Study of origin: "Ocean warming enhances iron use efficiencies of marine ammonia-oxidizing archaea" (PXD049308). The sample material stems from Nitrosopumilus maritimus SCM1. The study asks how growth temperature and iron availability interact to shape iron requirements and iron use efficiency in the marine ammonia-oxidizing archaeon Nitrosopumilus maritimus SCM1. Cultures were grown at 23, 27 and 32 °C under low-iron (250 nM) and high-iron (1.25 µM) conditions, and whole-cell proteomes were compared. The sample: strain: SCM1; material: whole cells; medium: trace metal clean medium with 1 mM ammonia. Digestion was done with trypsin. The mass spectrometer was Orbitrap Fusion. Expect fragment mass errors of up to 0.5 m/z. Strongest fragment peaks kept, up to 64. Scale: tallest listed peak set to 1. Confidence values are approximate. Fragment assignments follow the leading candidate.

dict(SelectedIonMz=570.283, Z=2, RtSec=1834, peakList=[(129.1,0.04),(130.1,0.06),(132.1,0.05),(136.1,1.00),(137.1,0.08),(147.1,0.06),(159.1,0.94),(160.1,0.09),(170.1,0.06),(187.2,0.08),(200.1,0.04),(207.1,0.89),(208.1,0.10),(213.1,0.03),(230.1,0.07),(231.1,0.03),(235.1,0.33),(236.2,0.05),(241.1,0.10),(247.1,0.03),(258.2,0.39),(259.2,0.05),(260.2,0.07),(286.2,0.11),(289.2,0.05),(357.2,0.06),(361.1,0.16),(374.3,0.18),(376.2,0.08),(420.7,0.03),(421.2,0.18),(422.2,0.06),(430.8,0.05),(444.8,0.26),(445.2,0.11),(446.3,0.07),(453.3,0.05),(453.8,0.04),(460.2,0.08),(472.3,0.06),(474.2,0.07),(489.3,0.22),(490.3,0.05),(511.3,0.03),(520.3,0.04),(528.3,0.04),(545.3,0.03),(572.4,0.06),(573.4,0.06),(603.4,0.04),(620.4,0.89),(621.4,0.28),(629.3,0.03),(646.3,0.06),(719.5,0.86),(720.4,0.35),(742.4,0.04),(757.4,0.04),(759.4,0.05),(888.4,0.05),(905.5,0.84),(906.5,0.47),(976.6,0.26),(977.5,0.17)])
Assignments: {"129.1": "y1-H2O+", "130.1": "y1-NH3+", "147.1": "y1+", "159.1": "immonium W", "207.1": "a2+", "235.1": "b2+", "260.2": "y2+", "357.2": "y3-NH3+", "374.3": "y3+", "421.2": "b3+", "422.2": "b3+ 13C", "453.3": "y7++", "472.3": "y4-NH3+", "489.3": "y4+", "490.3": "y4+ 13C", "520.3": "b4+", "603.4": "y5-NH3+", "620.4": "y5+", "621.4": "y5+ 13C", "719.5": "y6+", "720.4": "y6+ 13C", "888.4": "y7-NH3+", "905.5": "y7+", "906.5": "y7+ 13C", "976.6": "y8+", "977.5": "y8+ 13C"}
Top hit: YAWVMDNIK
Estimated confidence: 0.99
Monoisotopic mass: 1138.5481 Da
Bond coverage: 8 of 8
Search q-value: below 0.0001
Protein match: Elongation factor 1-alpha (tuf, A9A3J8)
Position in protein: 56-64
Taxon: Nitrosopumilus maritimus
Stretches of unproven order: none